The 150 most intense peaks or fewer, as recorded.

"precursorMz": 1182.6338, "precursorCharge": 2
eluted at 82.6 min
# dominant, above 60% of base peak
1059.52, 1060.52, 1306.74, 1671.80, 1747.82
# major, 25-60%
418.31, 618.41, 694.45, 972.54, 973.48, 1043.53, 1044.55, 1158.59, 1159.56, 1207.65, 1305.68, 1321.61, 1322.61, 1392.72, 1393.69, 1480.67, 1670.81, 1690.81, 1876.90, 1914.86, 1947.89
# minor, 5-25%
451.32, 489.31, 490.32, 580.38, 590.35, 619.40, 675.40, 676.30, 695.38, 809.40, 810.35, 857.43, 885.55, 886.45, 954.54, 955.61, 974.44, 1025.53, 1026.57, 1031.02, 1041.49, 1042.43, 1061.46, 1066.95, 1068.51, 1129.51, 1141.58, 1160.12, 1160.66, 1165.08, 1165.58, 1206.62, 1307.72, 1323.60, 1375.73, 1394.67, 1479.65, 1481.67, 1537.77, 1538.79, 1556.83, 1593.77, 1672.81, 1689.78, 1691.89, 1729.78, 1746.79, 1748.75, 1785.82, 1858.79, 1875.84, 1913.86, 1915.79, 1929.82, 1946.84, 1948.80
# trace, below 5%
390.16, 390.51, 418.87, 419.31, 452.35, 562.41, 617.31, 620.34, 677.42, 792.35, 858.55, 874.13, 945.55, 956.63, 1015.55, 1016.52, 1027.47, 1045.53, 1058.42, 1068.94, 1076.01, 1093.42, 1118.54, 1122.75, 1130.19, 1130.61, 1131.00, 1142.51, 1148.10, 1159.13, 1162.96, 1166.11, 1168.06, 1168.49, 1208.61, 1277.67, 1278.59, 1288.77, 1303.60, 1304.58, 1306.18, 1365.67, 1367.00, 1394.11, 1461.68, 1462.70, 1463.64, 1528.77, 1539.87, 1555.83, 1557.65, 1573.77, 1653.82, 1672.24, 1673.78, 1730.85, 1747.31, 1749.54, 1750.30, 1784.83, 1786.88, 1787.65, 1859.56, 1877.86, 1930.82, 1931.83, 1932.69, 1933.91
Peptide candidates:
  (+304.21)-LAEGPLSAYVSYDNEK(+304.21) | 99%
Modifications: a TMTpro tag on the N-terminus and a TMTpro tag on K16
Molecular formula: C94[13C]14H168N20[15N]4O34
Mass error: +1.0 ppm
Share of listed intensity explained: 48%
Bonds covered: 13 of 15
Protein match: L-arabinose-binding periplasmic protein AraF (KY5_6183, A0A291QHL6)
Stretches of unproven order: P5-L6, S11-Y12
Peak annotations: 1059.52 y6; 1060.52 y6+i; 694.45 y3; 1305.68 b10; 618.41 b3; 972.54 y5 or b7; 1043.53 b8; 1321.61 y8; 1392.72 y9; 1158.59 y7; 1044.55 b8+i; 418.31 b1; 1670.81 b13; 885.55 b6; 809.40 y4; 489.31 b2; 1206.62 b9; 1746.79 y13; 1479.65 y10; 695.38 y3+i; 675.40 b4; 451.32 y1; 886.45 b6+i; 1025.53 b8-H2O; 619.40 b3+i; 810.35 y4+i; 1689.78 y12; 1042.43 y6-NH3; 1375.73 y9-NH3 or b11-NH3; 954.54 b7-H2O; 676.30 b4+i; 1729.78 y13-NH3; 1946.84 y15; 580.38 y2; 1537.77 b12-H2O; 490.32 b2+i; 1041.49 y6-H2O; 1875.84 y14; 590.35 a3; 1913.86 b15; 1141.58 y7-NH3; 1730.85 y13-NH3+i; 1304.58 y8-NH3; 1555.83 b12; 1462.70 y10-NH3; 1784.83 b14; 792.35 y4-NH3; 562.41 y2-H2O; 1303.60 y8-H2O; 1142.51 y7-NH3+i; 452.35 y1+i; 1461.68 y10-H2O; 1463.64 y10-NH3+i

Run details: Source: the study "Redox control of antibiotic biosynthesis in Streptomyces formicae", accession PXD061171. The sample analysed here came from Streptomyces formicae. Sample conditions: material: whole-cell biomass; medium: SFM agar; time: 5 days growth. Protease for the digest: trypsin. MS instrument: Orbitrap Eclipse | fragmentation: CID. Fragment masses are of low resolution, good to about 0.5 m/z.